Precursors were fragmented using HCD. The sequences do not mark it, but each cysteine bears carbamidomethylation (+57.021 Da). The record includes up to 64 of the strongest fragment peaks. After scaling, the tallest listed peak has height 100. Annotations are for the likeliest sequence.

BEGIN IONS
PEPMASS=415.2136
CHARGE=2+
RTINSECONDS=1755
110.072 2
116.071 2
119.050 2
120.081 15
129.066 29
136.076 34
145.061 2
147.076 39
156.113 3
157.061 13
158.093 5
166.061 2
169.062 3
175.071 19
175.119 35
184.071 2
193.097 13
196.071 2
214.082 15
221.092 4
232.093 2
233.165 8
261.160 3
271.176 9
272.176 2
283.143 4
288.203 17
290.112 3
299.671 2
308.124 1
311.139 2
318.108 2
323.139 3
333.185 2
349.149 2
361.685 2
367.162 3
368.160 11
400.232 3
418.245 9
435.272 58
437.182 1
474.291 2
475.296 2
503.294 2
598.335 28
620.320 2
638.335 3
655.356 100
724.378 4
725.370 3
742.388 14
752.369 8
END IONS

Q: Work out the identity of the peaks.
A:
175.12: y1 +R
288.20: y2 +I
435.27: y3 +F
598.34: y4 +Y
299.67: y4++
655.36: y5 +G
742.39: y6 +S
175.07: b2 +SS
232.09: b3 +G
158.09: y1-NH3
271.18: y2-NH3
418.25: y3-NH3
638.34: y5-NH3
724.38: y6-H2O
157.06: b2-H2O
214.08: b3-H2O
147.08: a2
145.06: SG internal
193.10: GY-CO internal
221.09: GY internal
233.17: FI-CO internal
261.16: FI internal
283.14: YF-CO internal
290.11: SGY-H2O internal
308.12: SGY internal
311.14: YF internal
368.16: GYF internal
120.08: Imm-F
136.08: Imm-Y

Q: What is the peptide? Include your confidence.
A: SSGYFIR
P(correct): 0.99
Not ruled out: none

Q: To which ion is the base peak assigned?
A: Ion: y5. m/z: 655.356. Corresponds to the last 5 residues (GYFIR), charge 1+.

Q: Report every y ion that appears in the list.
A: y1, y2, y3, y4, y5 and y6.